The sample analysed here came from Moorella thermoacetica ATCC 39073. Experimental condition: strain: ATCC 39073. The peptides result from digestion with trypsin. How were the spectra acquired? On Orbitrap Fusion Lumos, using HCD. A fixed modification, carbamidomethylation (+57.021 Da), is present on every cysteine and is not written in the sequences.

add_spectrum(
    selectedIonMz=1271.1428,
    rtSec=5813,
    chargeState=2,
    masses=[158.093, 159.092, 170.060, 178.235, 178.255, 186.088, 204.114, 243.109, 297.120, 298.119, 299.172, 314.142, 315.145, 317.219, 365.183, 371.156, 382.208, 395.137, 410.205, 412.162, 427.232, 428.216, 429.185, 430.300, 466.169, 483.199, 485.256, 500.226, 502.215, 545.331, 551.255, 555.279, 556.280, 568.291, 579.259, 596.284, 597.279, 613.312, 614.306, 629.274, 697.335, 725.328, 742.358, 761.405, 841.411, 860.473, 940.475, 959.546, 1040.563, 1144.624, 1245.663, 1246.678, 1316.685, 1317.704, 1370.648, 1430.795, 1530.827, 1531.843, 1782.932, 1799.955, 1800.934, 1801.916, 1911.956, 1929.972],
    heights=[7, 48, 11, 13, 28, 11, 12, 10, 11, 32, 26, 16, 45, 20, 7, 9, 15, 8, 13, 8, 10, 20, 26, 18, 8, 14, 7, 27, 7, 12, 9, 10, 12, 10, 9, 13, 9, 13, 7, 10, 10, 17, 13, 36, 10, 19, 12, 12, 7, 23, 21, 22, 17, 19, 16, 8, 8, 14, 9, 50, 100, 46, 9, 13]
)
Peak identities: 317.219 y3, 430.300 y4, 545.331 y5, 761.405 y7, 860.473 y8, 959.546 y9, 1144.624 y11, 1245.663 y12, 1316.685 y13, 1530.827 y15, 1799.955 y18, 315.145 b2, 429.185 b3, 500.226 b4, 613.312 b5, 742.358 b6, 1782.932 y18-NH3, 1911.956 y19-NH3, 298.119 b2-NH3, 412.162 b3-NH3, 483.199 b4-NH3, 596.284 b5-NH3, 725.328 b6-NH3, 158.093 internal NA-CO, 186.088 internal NA, 243.109 internal QN, 299.172 internal NAL, 371.156 internal PGDT, 427.232 internal QNAL, 428.216 internal NALE, 555.279 internal PGDTLA, 159.092 imm W, 1531.843 y15 isotope
ID: WQNALEPGDTLATGQVVSEDIGIK, 0.99
PTMs: none
Precursor error: -1.9 ppm
Share of listed intensity explained: 56%
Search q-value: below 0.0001
Measured neutral mass: 2540.271 Da
Residues the ladder does not order: W1-Q2, P7-D9, T10-L11, G14-Q15, S18-E19, G22-K24